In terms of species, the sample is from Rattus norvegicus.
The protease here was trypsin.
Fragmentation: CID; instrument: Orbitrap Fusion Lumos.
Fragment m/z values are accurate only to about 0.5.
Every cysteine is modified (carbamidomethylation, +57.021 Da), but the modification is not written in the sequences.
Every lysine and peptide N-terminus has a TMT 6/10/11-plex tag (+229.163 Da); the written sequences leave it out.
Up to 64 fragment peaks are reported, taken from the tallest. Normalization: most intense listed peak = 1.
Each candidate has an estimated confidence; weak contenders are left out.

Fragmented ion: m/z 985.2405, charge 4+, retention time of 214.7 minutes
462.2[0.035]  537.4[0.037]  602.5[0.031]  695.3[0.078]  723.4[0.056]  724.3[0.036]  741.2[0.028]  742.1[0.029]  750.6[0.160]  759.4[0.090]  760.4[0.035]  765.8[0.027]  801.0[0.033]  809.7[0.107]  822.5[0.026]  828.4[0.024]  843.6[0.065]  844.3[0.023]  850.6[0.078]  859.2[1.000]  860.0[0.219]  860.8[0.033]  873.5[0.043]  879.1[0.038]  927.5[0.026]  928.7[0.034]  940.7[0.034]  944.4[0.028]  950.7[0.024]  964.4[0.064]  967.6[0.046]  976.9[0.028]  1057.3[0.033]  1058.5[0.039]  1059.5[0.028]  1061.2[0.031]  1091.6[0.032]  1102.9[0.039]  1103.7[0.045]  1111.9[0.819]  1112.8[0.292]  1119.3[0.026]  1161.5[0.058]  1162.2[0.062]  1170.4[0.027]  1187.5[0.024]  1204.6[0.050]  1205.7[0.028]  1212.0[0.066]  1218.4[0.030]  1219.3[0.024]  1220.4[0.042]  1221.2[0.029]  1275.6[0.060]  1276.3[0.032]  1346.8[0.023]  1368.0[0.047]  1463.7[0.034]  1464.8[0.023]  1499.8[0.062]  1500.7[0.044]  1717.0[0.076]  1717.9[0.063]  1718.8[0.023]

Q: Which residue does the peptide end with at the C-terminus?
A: Arginine (R).

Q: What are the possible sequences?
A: ATEATSDWLNANNVPATPVAWPSQEGQNPSLSSIR
Conf.: 99%
Other possibilities: n/a

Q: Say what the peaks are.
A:
462.2: y4
602.5: b4
750.6: y14^2+
759.4: y7
760.4: y7 M+1
809.7: b13^2+
843.6: y15^2+
859.2: b14^2+
873.5: y8
928.7: y17^2+
1058.5: y10
1059.5: y10 M+1
1091.6: b8
1111.9: y21^2+
1204.6: b9
1205.7: b9 M+1
1499.8: y14
1500.7: y14 M+1
1717.0: b14
1717.9: b14 M+1

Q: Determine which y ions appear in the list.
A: y4, y7, y8, y10, y14, y15, y17 and y21.

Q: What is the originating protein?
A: Carbamoyl-phosphate synthase [ammonia], mitochondrial (Cps1, P07756), residues 1390 to 1424.

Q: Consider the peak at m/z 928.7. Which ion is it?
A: Identity of m/z 928.7: y17^2+ - the last 17 residues (VAWPSQEGQNPSLSSIR), charge 2+.

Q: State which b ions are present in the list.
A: b4, b8, b9, b13 and b14.